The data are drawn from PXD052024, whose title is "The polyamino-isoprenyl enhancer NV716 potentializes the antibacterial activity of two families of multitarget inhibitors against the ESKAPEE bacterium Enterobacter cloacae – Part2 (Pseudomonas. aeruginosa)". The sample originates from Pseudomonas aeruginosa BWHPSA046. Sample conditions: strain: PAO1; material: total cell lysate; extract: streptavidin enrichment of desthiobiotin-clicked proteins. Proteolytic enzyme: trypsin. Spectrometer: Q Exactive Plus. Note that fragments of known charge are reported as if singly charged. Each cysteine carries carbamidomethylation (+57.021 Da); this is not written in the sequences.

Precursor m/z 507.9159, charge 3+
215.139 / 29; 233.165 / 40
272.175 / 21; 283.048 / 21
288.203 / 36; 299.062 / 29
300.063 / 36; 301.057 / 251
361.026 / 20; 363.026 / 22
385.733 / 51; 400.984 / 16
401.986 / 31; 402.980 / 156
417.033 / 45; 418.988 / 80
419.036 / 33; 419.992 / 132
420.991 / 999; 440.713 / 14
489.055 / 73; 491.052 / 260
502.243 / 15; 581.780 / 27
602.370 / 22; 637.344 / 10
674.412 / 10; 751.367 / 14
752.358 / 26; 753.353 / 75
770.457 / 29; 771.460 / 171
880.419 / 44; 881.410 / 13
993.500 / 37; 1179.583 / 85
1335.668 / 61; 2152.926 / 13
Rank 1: GEGVWLEDFEGKR
Confidence: strong, 90%
Next best: none close
Modified residues: none; Chemical formula: C68H100N18O22; Calculated monoisotopic mass: 1520.7260 Da; Error: -0.1 ppm; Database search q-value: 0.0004; Protein match: Adenosylmethionine-8-amino-7-oxononanoate aminotransferase (bioA, A0A069Q937); Position in protein: 36-48; Protein's organism: Pseudomonas aeruginosa; Residues whose order the peaks leave open: G1-E2, G3-V4, D8-R13
What each peak is: 440.71 = y7++, 502.24 = precursor-NH3+++, 581.78 = y9-NH3++, 751.37 = y6, 753.35 = b7-H2O, 880.42 = y7, 993.50 = y8, 1179.58 = y9, 1335.67 = y11